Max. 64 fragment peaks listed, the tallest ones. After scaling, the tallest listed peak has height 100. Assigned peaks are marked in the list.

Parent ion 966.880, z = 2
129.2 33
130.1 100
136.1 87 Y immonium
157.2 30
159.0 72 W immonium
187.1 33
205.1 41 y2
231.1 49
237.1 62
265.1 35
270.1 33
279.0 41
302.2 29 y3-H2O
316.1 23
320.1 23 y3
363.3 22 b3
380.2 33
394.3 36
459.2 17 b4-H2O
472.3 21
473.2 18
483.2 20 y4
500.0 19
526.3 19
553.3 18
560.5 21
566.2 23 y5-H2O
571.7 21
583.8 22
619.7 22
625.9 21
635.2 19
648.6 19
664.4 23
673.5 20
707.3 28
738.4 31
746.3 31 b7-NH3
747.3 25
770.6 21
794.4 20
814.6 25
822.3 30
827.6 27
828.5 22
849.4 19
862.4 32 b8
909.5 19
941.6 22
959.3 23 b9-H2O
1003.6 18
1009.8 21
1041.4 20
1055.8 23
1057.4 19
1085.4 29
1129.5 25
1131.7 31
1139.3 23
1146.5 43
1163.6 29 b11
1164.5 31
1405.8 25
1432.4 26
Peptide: QYANDNGVDGEWTYDDA 90%
Chemical formula: C82H109N21O34 | Calculated monoisotopic mass: 1931.7446 Da | Matched intensity: 24% | Bond coverage: 6 of 16 | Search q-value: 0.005 | Protein: Immunoglobulin G-binding protein G (spg, P06654) | Residues: 258-274 | Taxon: Streptococcus sp. | Measured neutral mass: 1931.745 Da | Order not fixed by the main ion series: Q1-A3, N4-V8, D9-E11, W12-T13, D16-A17

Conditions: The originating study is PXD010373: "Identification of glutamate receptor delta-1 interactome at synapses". Sample origin: Mus musculus. The sample: strain: Swiss; material: brain synaptic membrane fraction; time: postnatal day 15; extract: immunoprecipitation, on-bead tryptic digest. The digest was prepared with trypsin. The instrument in this experiment was Orbitrap Fusion Lumos; ions were fragmented by HCD. Low-resolution MS/MS; allow 0.5 m/z on fragment masses.